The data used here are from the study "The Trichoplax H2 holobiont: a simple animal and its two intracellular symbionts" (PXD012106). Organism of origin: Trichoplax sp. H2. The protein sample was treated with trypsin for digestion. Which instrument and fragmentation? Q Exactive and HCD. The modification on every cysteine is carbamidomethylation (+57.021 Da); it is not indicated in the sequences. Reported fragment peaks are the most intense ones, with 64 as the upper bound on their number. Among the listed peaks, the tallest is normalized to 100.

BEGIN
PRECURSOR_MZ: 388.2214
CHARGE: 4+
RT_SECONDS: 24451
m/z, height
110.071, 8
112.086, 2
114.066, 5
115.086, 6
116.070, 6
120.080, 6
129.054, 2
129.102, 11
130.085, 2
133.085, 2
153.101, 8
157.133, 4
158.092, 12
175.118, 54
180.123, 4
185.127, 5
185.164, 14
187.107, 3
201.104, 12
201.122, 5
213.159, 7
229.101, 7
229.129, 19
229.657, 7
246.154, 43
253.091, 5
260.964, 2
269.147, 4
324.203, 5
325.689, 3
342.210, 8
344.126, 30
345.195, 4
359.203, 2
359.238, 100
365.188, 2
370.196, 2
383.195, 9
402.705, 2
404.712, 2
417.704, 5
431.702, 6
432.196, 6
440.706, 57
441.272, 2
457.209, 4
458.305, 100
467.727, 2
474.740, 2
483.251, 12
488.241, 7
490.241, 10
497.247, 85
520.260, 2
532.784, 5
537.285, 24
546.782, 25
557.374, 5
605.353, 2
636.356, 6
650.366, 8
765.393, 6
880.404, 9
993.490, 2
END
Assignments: 110.071: Imm-H; 112.086: Imm-R-NH3; 157.133: internal LA-CO; 158.092: y1-NH3; 175.118: y1; 180.123: y3 2+; 185.127: internal LA; 185.164: internal LV-CO; 201.104: internal PM-CO; 213.159: internal LV; 229.101: internal PM; 229.129: y2-NH3; 229.657: y4 2+; 246.154: y2; 253.091: internal HD; 269.147: b4 2+; 342.210: y3-NH3; 344.126: internal DPM; 359.238: y3; 383.195: b6 2+; 431.702: b7-H2O 2+; 432.196: b7-NH3 2+; 440.706: b7 2+; 457.209: internal PMDL; 458.305: y4; 488.241: b8-H2O 2+; 497.247: b8 2+; 520.260: b4-NH3; 537.285: b4; 546.782: b9 2+; 557.374: y5; 880.404: b7; 993.490: b8
Peptide call: KRHDPMDLVVLAR [99%]
Formula: C67H116N22O18S | Calculated monoisotopic mass: 1548.8559 Da | Share of listed intensity explained: 83% | Bonds covered: 8 of 12 | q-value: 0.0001 | From protein: DUF2452 domain-containing protein (TRIADDRAFT_36122, B3RZE1) | Order taken from the database: K1-D4, P5-M6